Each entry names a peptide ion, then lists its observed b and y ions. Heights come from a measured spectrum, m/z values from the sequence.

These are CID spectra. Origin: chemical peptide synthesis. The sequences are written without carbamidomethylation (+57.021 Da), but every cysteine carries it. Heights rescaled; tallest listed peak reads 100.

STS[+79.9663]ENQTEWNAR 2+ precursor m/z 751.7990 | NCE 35
246.16 8 y2
356.09 1 b3
360.20 31 y3
388.69 3 y6^2+
452.72 2 y7^2+
485.13 3 b4
509.74 6 y8^2+
546.28 100 y4
574.26 3 y9^2+
599.17 16 b5
657.76 57 y10^2+
675.32 38 y5
708.28 16 y11^2+
727.23 21 b6
776.37 51 y6
828.28 3 b7
904.43 23 y7
957.32 13 b8
1018.47 25 y8
1143.40 6 b9
1147.51 13 y9
1257.44 4 b10
1314.51 3 y10

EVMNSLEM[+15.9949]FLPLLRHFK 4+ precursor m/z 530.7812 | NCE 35
271.84 2 y6^3+
341.89 26 y8^3+
390.91 4 y9^3+
439.92 58 y10^3+
455.78 43 y7^2+
474.20 57 b4
482.94 66 y11^3+
512.33 25 y8^2+
520.63 19 y12^3+
549.64 72 y13^3+
561.23 11 b5
585.86 58 y9^2+
587.34 45 y4
631.34 100 y15^3+
658.67 2 b16^3+
659.38 40 y10^2+
674.32 8 b6
723.90 75 y11^2+
780.44 2 y12^2+
803.36 2 b7

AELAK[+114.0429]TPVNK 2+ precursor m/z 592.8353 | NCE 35
201.09 12 b2
261.16 12 y2
314.17 19 b3
360.22 2 y3
385.21 11 b4
400.73 8 y6^2+
436.25 15 y7^2+
457.28 55 y4
492.80 100 y8^2+
557.32 3 y9^2+
558.32 62 y5
627.35 33 b5
728.39 31 b6
800.46 42 y6
871.50 37 y7
924.51 13 b8
984.58 13 y8
1038.56 9 b9

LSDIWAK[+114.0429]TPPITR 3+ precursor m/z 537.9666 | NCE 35
201.12 7 b2
243.66 8 y4^2+
276.17 2 y2
292.18 61 y5^2+
316.15 8 b3
342.71 8 y6^2+
389.25 3 y3
429.23 10 b4
463.77 14 y7^2+
464.75 9 b7^2+
486.30 36 y4
499.29 18 y8^2+
515.27 36 b8^2+
563.80 6 b9^2+
583.36 100 y5
592.33 21 y9^2+
615.31 12 b5
648.87 5 y10^2+
668.87 2 b11^2+
684.40 19 y6
686.35 16 b6
706.39 24 y11^2+
719.39 1 b12^2+
749.90 17 y12^2+
928.49 4 b7
1029.54 16 b8

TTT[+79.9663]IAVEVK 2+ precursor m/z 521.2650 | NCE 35
203.10 23 b2
246.18 23 y2
329.71 3 y6^2+
375.22 23 y3
384.12 13 b3
420.22 7 y7^2+
470.74 22 y8^2+
474.29 37 y4
497.20 24 b4
545.33 100 y5
568.24 7 b5
658.41 25 y6
667.31 9 b6
796.35 9 b7
839.43 52 y7
895.42 7 b8
940.48 2 y8

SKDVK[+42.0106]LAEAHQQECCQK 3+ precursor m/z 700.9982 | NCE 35
216.13 3 b2
331.16 4 b3
430.23 4 b4
435.20 2 y3
490.70 1 y7^2+
559.23 9 y8^2+
561.30 4 b10^2+
595.23 38 y4
600.34 6 b5
625.33 8 b11^2+
659.27 8 y10^2+
689.36 10 b12^2+
694.79 5 y11^2+
713.42 4 b6
724.28 5 y5
751.33 24 y12^2+
753.88 6 b13^2+
784.46 3 b7
833.90 4 b14^2+
836.38 38 y13^2+
852.33 9 y6
885.92 29 y14^2+
913.50 14 b8
943.43 100 y15^2+
977.94 7 b16^2+
980.39 9 y7
984.54 5 b9
1117.45 4 y8
1121.59 3 b10
1188.49 3 y9
1388.57 2 y11

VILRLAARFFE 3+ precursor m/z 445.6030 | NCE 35
213.16 9 b2
298.22 2 b5^2+
333.74 2 b6^2+
427.23 7 y7^2+
505.28 3 y8^2+
520.84 2 b9^2+
561.82 100 y9^2+
594.37 7 b10^2+
595.43 8 b5
618.37 21 y10^2+
669.34 3 y5

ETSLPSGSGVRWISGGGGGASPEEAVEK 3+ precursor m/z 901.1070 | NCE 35
431.21 2 b4
446.26 1 y4
622.79 1 y14^2+
629.31 2 b12^2+
666.31 5 y15^2+
672.32 2 b7
685.86 2 b13^2+
722.85 2 y16^2+
729.37 2 b14^2+
757.88 35 b15^2+
759.35 3 b8
786.39 2 b16^2+
801.40 11 y7
814.90 2 b17^2+
815.89 3 y17^2+
816.37 3 b9
843.42 3 b18^2+
871.93 3 b19^2+
888.43 10 y8
893.94 1 y18^2+
943.47 2 y19^2+
950.96 5 b21^2+
959.47 4 y9
971.98 2 y20^2+
1015.50 4 y21^2+
1016.49 6 y10
1044.01 5 y22^2+
1071.54 2 b11
1073.51 4 y11
1087.53 4 y23^2+
1128.53 3 b24^2+
1130.53 4 y12
1136.05 100 y24^2+
1187.55 2 y13
1192.60 3 y25^2+
1213.58 2 b26^2+
1236.11 6 y26^2+
1244.58 3 y14
1331.61 7 y15
1370.71 1 b13

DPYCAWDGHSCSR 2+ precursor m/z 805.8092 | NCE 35
376.15 2 b3
422.18 3 y3
509.21 10 y4
536.18 3 b4
607.22 7 b5
618.24 9 y10^2+
646.27 3 y5
699.77 16 y11^2+
703.29 21 y6
748.30 100 y12^2+
793.30 7 b6
818.32 11 y7
908.32 5 b7
965.35 1 b8
1004.40 15 y8
1075.44 13 y9
1102.40 5 b9
1189.44 2 b10
1235.47 8 y10